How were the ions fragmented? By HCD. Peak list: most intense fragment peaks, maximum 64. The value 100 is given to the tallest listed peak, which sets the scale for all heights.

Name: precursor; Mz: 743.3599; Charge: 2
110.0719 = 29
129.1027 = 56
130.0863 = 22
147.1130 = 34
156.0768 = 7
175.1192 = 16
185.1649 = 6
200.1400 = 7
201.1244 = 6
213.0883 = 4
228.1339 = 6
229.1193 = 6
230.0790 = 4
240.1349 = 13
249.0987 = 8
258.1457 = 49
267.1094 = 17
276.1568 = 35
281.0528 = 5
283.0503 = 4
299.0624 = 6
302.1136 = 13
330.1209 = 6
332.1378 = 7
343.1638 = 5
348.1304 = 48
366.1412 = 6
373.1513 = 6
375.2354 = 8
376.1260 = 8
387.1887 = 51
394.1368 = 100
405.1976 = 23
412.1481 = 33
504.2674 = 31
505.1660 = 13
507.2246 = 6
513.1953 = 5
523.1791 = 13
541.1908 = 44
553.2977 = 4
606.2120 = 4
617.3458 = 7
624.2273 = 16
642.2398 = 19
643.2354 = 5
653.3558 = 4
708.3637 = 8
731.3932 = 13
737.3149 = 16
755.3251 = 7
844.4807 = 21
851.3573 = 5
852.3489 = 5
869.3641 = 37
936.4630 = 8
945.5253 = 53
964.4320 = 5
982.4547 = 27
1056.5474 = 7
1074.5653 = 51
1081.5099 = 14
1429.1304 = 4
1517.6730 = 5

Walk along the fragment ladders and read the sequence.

Precursor (2+) at m/z 743.3599: neutral mass 1484.705 Da.

From a start of water plus a proton (19.018), the y ions read from the C-terminal end:
y1 147.1130: +128.0952 = K
y2 276.1568: +129.0438 = E
y3 405.1976: +129.0408 = E
y4 504.2674: +99.0698 = V
y5 617.3458: +113.0784 = L/I
y6 731.3932: +114.0474 = N
y7 844.4807: +113.0875 = L/I
y8 945.5253: +101.0446 = T
y9 1074.5653: +129.0400 = E
What is left from the last y ion to MH+: 411.15 = unidentified residues

b ions: N-terminus first, starting mass one proton (1.007):
b ion 541.1908: +540.1835 = unidentified residues
b ion 642.2398: +101.0490 = T
b ion 755.3251: +113.0853 = L/I
b ion 869.3641: +114.0390 = N
b ion 982.4547: +113.0906 = L/I
b ion 1081.5099: +99.0552 = V
Step from the final b ion to the whole peptide (MH+ - H2O): 386.19 = unidentified residues

Putting the steps together: [411.15 Da]ETLNLVEEK. This is not a full sequence. Leu and Ile weigh the same, so both are written L.

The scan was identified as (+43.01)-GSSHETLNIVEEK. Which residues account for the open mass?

- (+43.01)-GSSH: calculated 411.150, observed 411.15
The peptide's calculated mass is 1484.711 Da.

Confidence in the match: 99%
Ion assignments: 110.0719 imm. H; 129.1027 y1-H2O; 130.0863 y1-NH3; 147.1130 y1; 200.1400 int. LN-CO; 201.1244 int. VE-CO; 228.1339 int. LN; 229.1193 int. VE; 249.0987 int. HE-H2O; 258.1457 y2-H2O; 267.1094 int. HE; 276.1568 y2; 387.1887 y3-H2O; 405.1976 y3; 504.2674 y4; 523.1791 b5-H2O; 541.1908 b5; 617.3458 y5; 624.2273 b6-H2O; 642.2398 b6; 731.3932 y6; 737.3149 b7-H2O; 755.3251 b7; 844.4807 y7; 851.3573 b8-H2O; 852.3489 b8-NH3; 869.3641 b8; 945.5253 y8; 964.4320 b9-H2O; 982.4547 b9; 1056.5474 y9-H2O; 1074.5653 y9; 1081.5099 b10